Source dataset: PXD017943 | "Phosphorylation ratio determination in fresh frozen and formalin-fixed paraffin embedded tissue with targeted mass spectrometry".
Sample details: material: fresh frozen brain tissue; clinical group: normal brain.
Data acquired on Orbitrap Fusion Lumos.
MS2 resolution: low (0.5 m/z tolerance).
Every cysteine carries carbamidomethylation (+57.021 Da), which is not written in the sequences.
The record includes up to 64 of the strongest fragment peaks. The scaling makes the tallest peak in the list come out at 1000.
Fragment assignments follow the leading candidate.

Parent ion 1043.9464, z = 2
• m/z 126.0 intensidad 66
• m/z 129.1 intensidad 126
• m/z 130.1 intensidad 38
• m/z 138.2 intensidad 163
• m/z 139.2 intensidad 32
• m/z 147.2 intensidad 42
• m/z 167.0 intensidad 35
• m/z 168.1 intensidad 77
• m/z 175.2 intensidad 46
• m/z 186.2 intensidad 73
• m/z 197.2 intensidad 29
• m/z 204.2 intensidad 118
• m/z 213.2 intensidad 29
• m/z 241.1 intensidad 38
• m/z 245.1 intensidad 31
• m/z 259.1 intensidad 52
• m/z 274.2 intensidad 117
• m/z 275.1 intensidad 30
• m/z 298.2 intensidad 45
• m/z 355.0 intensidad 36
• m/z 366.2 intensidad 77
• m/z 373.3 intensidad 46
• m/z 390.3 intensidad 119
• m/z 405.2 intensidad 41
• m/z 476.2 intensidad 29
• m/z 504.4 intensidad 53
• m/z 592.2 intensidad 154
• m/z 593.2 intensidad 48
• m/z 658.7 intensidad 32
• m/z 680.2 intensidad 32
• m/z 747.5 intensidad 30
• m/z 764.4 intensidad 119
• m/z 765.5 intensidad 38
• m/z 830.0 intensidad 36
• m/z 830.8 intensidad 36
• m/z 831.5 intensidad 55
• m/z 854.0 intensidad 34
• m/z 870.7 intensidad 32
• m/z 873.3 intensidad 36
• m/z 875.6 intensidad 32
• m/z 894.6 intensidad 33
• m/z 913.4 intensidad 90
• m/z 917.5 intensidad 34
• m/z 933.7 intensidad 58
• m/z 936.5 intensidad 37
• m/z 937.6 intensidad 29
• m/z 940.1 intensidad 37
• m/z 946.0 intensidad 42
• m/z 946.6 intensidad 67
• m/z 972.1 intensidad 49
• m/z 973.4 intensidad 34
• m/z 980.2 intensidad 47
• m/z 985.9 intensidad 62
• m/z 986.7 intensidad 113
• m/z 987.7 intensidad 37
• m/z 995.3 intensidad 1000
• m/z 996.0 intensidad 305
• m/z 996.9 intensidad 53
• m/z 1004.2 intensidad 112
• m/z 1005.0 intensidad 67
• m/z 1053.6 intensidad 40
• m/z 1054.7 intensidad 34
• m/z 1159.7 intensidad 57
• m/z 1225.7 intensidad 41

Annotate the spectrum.
175.2 [y1] | 390.3 [y3] | 592.2 [y5] | 764.4 [y7] | 936.5 [y9] | 405.2 [b4] | 504.4 [b5] | 913.4 [b18^2+] | 245.1 [y2-NH3] | 373.3 [y3-NH3] | 1159.7 [y12-H3PO4] | 1053.6 [b11-H3PO4] | 1225.7 [b13-H3PO4] | 995.3 [precursor-H3PO4^2+] | 593.2 [y5 isotope] | 765.5 [y7 isotope]

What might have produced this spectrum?
FGEAVVARPGS(+79.97)GDGDSDQSR
Est. probability: 0.99
Other candidates: none

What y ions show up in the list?
y1, y3, y5, y7 and y9.